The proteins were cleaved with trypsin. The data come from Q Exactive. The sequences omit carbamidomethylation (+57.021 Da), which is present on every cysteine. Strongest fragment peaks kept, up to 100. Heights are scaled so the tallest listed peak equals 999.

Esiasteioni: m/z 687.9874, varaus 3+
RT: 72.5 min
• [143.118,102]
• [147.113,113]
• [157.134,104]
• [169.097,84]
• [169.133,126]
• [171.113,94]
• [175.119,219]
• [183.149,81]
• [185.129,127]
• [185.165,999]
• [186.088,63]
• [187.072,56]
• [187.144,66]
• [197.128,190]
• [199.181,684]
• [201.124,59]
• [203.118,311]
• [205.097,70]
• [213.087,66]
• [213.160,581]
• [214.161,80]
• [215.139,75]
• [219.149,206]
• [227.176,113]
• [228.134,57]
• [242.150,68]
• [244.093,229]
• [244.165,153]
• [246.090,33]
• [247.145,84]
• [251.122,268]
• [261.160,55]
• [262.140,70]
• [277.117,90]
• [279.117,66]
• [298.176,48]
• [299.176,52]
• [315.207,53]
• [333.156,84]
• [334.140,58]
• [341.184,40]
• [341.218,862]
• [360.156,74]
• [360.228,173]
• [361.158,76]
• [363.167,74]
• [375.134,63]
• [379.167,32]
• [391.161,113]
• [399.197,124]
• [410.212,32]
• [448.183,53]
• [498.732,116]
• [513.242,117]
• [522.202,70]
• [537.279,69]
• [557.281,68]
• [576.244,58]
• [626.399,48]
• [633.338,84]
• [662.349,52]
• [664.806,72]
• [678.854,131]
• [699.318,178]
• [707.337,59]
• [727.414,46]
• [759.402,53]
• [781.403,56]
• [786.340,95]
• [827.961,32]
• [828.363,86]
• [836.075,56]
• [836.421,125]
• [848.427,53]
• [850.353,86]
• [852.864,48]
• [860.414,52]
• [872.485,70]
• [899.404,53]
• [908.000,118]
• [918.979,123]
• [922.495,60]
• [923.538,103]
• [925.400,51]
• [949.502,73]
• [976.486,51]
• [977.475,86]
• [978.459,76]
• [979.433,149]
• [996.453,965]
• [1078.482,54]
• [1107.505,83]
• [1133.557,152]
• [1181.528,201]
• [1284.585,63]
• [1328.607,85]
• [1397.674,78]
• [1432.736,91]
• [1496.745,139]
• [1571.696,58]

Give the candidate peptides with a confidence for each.
LVFMGGEFGQPAEWNHDK (near certain, 99%)

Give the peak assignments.
147.113 = y1 +K, 262.140 = y2 +D, 399.197 = y3 +H, 513.242 = y4 +N, 699.318 = y5 +W, 828.363 = y6 +E, 899.404 = y7 +A, 996.453 = y8 +P, 498.732 = y8(2+), 1181.528 = y10 +GQ, 1328.607 = y11 +F, 664.806 = y11(2+), 1571.696 = y14 +GGE, 786.340 = y14(2+), 925.400 = y16(2+) +FM, 213.160 = b2 +LV, 360.228 = b3 +F, 979.433 = y8-NH3, 185.165 = a2, 244.093 = internal GGE, 246.090 = internal MGG, 333.156 = internal FGQ, 334.140 = internal GEF, 375.134 = internal MGGE, 391.161 = internal GGEF, 214.161 = b2 iso1

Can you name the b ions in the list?
b2 and b3.